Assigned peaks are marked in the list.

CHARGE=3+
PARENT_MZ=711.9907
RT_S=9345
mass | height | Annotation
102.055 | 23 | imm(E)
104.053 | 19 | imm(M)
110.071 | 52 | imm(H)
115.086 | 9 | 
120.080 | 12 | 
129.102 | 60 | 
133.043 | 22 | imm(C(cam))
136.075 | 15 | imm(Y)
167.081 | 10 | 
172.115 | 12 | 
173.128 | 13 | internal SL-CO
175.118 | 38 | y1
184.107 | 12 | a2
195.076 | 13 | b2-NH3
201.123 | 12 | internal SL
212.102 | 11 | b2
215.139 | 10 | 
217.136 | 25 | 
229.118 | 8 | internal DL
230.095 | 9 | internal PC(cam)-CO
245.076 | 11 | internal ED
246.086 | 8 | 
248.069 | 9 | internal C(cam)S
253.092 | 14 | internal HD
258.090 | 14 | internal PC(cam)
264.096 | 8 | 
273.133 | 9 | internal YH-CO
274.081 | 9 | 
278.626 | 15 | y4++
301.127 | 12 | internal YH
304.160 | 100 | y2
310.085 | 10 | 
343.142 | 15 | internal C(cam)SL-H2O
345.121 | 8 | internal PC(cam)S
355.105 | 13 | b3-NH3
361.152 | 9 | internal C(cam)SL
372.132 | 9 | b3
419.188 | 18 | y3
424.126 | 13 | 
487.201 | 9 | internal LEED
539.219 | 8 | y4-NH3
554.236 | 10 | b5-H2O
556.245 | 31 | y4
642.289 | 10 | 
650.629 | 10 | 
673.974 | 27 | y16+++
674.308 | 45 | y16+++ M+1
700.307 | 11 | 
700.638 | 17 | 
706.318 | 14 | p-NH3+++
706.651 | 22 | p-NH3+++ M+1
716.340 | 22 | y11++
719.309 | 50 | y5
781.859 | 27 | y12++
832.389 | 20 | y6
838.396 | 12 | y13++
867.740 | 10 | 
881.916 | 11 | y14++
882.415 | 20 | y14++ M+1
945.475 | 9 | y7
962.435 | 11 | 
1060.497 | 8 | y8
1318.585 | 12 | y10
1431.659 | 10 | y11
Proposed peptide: NPC(cam)SLMLEEDLLYHDER - confident, 99%
Elemental formula: C90H140N24O32S2; Calculated monoisotopic mass: 2132.9507 Da; Precursor mass error: -0.2 ppm; Bonds covered: 15 of 16; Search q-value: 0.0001; From protein: Bm10618 (Bm10618, A0A1I9G415); Residues: 44-60; Taxon: Brugia malayi; Observed mass: 2132.950 Da; Order not fixed by the main ion series: none

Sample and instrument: The sample was obtained from Brugia malayi. The sample: material: whole worms; time: adult male; treatment: PNGase F deglycosylation in 18O water; extract: total tryptic peptides (no enrichment). enzyme=trypsin. Recorded on Q Exactive.